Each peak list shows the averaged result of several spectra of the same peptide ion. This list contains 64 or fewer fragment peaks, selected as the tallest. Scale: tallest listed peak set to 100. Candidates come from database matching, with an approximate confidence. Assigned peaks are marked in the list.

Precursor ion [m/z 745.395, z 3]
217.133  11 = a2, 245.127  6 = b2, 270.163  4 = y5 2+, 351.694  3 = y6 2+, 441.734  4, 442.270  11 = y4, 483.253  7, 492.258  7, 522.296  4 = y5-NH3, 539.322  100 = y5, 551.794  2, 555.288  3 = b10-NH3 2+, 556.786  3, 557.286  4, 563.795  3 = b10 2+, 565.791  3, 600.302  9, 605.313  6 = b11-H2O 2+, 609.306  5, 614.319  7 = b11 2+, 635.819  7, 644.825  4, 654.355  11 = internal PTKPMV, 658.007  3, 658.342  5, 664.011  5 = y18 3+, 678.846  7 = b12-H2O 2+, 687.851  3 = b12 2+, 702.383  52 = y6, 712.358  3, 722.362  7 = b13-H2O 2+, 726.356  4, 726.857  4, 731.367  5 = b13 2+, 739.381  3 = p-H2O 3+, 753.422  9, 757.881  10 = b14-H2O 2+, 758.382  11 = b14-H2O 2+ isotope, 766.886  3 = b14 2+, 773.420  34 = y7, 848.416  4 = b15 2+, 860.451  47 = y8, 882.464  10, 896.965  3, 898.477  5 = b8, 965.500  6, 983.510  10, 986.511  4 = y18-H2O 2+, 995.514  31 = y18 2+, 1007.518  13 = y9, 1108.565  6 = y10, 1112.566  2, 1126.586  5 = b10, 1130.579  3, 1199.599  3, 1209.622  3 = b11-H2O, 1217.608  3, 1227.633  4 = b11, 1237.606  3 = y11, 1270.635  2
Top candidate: MIPTKPMVVETFSAYPPLGR, probability 0.99
Elemental formula: C103H164N24O27S2

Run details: Source organism: Zea mays. Peptide fragmentation: CID.